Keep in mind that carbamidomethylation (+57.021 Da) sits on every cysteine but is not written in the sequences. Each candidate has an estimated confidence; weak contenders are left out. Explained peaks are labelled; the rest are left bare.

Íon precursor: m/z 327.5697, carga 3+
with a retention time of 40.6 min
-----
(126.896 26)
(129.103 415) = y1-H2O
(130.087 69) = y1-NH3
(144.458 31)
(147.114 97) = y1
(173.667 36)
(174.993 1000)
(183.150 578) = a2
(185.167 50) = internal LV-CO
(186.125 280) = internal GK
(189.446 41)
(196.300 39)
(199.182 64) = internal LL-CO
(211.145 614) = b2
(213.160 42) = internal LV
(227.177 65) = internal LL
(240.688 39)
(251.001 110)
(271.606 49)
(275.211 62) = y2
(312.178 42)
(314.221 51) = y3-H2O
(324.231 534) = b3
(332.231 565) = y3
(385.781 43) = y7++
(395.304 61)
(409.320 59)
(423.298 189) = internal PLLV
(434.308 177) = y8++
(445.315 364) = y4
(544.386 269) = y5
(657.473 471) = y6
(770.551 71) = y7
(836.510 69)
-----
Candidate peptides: {"LPLLVIGKK": "secure"}
Calculated mass: 979.6794 Da; Precursor error: +8.0 ppm; Backbone bonds with an ion: 8 of 8; Observed mass: 979.687 Da; Order taken from the database: none

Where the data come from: The sample derives from Homo sapiens. Proteins were proteolysed with trypsin. Fragmentation by HCD.